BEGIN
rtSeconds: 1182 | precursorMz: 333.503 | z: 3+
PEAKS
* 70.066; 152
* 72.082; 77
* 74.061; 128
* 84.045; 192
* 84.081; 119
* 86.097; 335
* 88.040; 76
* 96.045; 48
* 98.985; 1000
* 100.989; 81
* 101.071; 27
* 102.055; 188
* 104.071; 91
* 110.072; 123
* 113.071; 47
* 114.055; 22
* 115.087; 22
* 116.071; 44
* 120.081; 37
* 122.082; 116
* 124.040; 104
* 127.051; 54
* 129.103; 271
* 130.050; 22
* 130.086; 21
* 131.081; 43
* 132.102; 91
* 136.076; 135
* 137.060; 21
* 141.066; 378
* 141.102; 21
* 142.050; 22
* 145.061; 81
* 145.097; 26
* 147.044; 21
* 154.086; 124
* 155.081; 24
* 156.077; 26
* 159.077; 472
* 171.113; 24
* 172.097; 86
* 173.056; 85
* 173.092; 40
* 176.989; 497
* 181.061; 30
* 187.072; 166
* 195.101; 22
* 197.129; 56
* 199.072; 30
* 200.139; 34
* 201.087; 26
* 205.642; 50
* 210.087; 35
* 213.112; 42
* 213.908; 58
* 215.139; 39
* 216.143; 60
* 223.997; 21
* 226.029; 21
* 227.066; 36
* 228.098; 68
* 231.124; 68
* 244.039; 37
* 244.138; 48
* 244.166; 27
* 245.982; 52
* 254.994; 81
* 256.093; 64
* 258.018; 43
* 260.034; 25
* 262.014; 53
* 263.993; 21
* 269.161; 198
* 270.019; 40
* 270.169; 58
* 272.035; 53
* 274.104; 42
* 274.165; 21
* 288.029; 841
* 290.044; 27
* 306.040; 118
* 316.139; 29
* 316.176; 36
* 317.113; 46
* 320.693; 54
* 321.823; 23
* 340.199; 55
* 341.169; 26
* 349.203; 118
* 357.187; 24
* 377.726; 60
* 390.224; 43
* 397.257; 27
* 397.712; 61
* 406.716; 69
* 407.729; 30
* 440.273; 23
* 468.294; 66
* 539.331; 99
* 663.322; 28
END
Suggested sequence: GEDGTAAKHL - 0.99
Elemental formula: C41H67N13O16; Cleavages seen: 8 of 9; Protein match: Midasin (MDN1, Q9NU22); Residues: 4589-4598; Protein's organism: Homo sapiens; Measured neutral mass: 997.487 Da
Peaks accounted for:
- 74.061: immonium T
- 84.045: immonium E-H2O
- 84.081: immonium K-NH3
- 86.097: immonium L/I
- 88.040: immonium D
- 102.055: immonium E
- 110.072: immonium H
- 132.102: y1
- 159.077: a2
- 187.072: b2
- 269.161: y2
- 270.169: y5++
- 274.104: a3
- 320.693: y6++
- 340.199: y7-H2O++
- 349.203: y7++
- 397.257: y3
- 397.712: y8-H2O++
- 406.716: y8++
- 468.294: y4
- 539.331: y5

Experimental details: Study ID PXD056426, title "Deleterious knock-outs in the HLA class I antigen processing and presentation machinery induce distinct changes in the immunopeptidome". Sample: Homo sapiens. HLA-I complexes immunoprecipitated with cross-linked W6/32 antibody from 10^8 cells, C18 desalting, iRT spike-in; Easy-nLC 1200 with 450 mm C18 column, 120 min gradient, Q Exactive HF-X, DDA Top20 and DIA. Conditions of this sample: strain: HAP1; material: cultured cells; extract: HLA class I immunopeptides (W6/32 immunoprecipitation). No protease step here; the peptides were measured undigested. MS2 fragmentation method: HCD.